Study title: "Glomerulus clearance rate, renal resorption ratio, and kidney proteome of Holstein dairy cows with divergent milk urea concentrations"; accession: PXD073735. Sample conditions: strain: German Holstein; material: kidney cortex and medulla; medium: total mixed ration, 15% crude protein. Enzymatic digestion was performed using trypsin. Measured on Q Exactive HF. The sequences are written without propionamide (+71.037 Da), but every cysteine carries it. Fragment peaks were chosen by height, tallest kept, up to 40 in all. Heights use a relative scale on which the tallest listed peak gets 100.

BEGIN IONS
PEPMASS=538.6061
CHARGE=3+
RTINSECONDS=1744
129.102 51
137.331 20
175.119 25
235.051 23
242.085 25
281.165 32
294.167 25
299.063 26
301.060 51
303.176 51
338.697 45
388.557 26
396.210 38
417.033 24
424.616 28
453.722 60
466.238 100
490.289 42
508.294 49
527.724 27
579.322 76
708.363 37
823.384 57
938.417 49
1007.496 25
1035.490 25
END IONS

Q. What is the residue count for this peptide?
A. The peptide is 13 residues long.

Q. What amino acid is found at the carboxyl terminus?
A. R, that is, arginine.

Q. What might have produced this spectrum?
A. {"HRLTPADDELYQR": "99%"}

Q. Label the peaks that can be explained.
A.
y3 466.24
y4 579.32
b8++ 453.72
y6 823.38
y2 303.18
y7 938.42
b4 508.29
b6++ 338.70
b4-H2O 490.29
b7++ 396.21
y5 708.36
b2 294.17
y1 175.12
b9 1035.49

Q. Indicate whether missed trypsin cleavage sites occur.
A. Yes, 1; the enzyme did not cut after R2.

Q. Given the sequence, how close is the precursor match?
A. We calculate m/z 538.6059, so the error is +0.4 ppm.